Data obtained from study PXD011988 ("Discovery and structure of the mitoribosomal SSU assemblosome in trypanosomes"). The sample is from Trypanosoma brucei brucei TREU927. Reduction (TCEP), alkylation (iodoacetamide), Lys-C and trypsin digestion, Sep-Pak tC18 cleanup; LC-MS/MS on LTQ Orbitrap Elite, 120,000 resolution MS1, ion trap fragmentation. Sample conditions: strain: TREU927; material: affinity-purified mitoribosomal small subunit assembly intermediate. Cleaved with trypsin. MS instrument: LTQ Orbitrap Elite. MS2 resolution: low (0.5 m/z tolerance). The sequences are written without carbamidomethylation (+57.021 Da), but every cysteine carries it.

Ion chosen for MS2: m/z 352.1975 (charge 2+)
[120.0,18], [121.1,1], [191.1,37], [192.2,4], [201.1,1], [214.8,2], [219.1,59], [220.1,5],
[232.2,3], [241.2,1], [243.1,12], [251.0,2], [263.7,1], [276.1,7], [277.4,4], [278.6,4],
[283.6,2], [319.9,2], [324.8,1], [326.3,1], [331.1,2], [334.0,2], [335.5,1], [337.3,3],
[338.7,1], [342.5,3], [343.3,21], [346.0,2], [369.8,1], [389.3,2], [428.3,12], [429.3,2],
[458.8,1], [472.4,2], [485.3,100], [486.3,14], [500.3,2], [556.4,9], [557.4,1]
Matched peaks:
191.1: a2
219.1: b2
232.2: y2
243.1: y5^2+
276.1: b3
343.3: parent-H2O^2+
428.3: y4
429.3: y4 M+1
485.3: y5
486.3: y5 M+1
556.4: y6
557.4: y6 M+1
Candidates: {"FAGPVGR": "99%"}
Mods: none
Molecular formula: C32H50N10O8
Monoisotopic mass: 702.3813 Da
Mass error: -1.2 ppm
Protein match: Trichohyalin (Tb07.13M20.220, Q57YC0)
Protein's organism: Trypanosoma brucei
Order not shown by the fragments: P4-V5, G6-R7